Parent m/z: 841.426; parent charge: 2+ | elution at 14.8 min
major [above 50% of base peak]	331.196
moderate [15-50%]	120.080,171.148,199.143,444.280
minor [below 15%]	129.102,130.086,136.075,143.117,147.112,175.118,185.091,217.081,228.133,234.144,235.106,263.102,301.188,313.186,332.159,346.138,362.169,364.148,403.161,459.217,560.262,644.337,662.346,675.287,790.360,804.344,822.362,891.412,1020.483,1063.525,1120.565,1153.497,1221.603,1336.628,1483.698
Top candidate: VVFDTGSSNLW(+31.99)IPSK
Estimated probability: 0.90
PTMs: dioxidation on W11 | Elemental formula: C76H116N18O25 | Monoisotopic mass: 1680.8359 Da | Matched intensity: 85% | Bonds covered: 9 of 14 | Protein match: Cathepsin D (ctsD, O76856) | Species: Dictyostelium discoideum | Precursor neutral mass: 1680.837 Da | Order not fixed by the main ion series: G6-L10
Assigned peaks:
y3 331.196
a2 171.148
b2 199.143
y4 444.280
F immonium 120.080
y1 147.112
y2 234.144
y1-H2O 129.102
internal-FD 263.102
y12 1336.628
y3-H2O 313.186
y10 1120.565
y11 1221.603
y1-NH3 130.086
y13 1483.698
internal-FDT 364.148
internal-LW(+31.99) 332.159
internal-PS 185.091
internal-NL 228.133
y5 662.346
internal-FD-CO 235.106
internal-DT 217.081
internal-FDT-H2O 346.138
y5-H2O 644.337
internal-VFD 362.169

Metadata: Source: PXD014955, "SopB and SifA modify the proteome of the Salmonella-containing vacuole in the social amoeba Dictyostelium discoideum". The study covers Dictyostelium discoideum and Salmonella enterica subsp. enterica serovar Typhimurium str. 14028S. Sample conditions: fraction: gel slice 6. The enzyme used for digestion was trypsin. MS instrument: Q Exactive | fragmentation: HCD.